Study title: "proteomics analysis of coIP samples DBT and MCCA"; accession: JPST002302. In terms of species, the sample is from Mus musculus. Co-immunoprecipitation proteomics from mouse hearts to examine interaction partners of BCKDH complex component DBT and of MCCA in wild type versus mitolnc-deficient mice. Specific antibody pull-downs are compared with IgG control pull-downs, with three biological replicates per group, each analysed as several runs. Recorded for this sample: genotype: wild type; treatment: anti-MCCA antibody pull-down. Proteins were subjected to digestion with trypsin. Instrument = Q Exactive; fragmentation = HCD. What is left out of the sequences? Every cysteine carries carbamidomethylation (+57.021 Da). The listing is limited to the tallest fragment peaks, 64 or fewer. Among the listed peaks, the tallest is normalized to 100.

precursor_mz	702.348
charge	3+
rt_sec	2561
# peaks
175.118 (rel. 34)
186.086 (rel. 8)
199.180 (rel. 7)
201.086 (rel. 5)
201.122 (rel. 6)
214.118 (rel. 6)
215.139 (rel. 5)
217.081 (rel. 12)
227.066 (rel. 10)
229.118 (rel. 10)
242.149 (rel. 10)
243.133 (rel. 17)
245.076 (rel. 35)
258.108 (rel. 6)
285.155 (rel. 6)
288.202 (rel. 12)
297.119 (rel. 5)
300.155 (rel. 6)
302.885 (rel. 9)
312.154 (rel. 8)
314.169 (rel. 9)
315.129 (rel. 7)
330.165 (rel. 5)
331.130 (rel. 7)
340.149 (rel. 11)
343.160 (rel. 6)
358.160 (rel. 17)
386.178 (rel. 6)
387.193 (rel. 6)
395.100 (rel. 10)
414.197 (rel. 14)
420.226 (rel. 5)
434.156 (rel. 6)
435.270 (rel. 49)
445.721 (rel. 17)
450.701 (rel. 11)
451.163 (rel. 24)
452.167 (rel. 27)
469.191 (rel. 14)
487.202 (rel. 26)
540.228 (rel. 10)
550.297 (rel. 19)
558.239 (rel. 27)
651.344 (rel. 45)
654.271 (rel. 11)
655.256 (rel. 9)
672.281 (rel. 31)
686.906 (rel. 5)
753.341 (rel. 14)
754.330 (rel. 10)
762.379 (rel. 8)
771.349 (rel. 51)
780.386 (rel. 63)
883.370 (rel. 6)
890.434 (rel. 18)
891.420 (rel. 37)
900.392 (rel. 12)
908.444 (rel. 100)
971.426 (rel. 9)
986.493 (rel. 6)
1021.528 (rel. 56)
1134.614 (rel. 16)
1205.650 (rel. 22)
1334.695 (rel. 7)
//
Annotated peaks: y1 (175.118), y2 (288.202), y3 (435.270), y4 (550.297), y5 (651.344), y6 (780.386), y7 (908.444), y8 (1021.528), y9 (1134.614), y10 (1205.650), y11 (1334.695), b2 (245.076), b3 (358.160), b4 (487.202), b5 (558.239), b6 (672.281), b7 (771.349), b8 (900.392), b9 (971.426), y6-H2O (762.379), y7-H2O (890.434), y7-NH3 (891.420), y7-H2O(2+) (445.721), b2-H2O (227.066), b3-H2O (340.149), b4-H2O (469.191), b5-H2O (540.228), b6-H2O (654.271), b6-NH3 (655.256), b7-H2O (753.341), b7-NH3 (754.330), b8-NH3 (883.370), a2 (217.081), a3 (330.165), internal-AN (186.086), internal-EA (201.086), internal-DL-CO (201.122), internal-NV (214.118), internal-LE-CO (215.139), internal-DL (229.118), internal-IQ (242.149), internal-LE (243.133), internal-QE (258.108), internal-ANV (285.155), internal-EAN-H2O (297.119), internal-VEA (300.155), internal-LEA (314.169), internal-EAN (315.129), internal-NVE (343.160), internal-EANV (414.197)
Best candidate: [+42.0106]-SDLEANVEALIQETDFLR - 0.55
Measured neutral mass: 2104.022 Da